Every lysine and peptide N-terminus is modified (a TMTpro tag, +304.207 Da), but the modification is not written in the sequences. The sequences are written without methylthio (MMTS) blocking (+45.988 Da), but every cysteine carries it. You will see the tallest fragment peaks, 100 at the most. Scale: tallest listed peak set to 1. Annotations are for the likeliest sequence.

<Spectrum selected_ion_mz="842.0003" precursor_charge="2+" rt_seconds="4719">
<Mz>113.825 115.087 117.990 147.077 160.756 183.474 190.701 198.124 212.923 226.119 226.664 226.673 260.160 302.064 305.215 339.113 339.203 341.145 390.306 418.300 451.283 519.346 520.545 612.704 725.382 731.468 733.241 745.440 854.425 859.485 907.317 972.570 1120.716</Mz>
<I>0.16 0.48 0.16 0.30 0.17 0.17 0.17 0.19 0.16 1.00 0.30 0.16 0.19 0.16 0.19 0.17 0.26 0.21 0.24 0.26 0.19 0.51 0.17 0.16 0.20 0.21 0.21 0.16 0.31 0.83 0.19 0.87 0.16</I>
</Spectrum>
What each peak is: 147.077 = y1, 260.160 = y2, 418.300 = b1, 519.346 = b2, 745.440 = b4, 859.485 = b5, 972.570 = b6, 390.306 = a1, 339.203 = internal-LPQ, 341.145 = internal-PEN, 305.215 = cleaved tag
Interpretation: ITPENLPQILLQ (prob. 99%)
Modified residues: only the fixed ones
Elemental formula: C71[13C]7H132N16[15N]2O22
Monoisotopic mass: 1681.9939 Da
Precursor mass error: -4.7 ppm
Matched intensity: 44%
Bond coverage: 7 of 11
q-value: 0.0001
Protein: Matrin-3 (MATR3, P43243)
Location: 133-144
Measured neutral mass: 1681.986 Da
Stretches of unproven order: P3-E4, P7-L10

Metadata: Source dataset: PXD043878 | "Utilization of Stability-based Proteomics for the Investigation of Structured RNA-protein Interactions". The sample was taken from Homo sapiens. Sample details: strain: LNCaP; material: nuclear lysate. Protease used: trypsin. Acquisition: HCD on Orbitrap Exploris 480.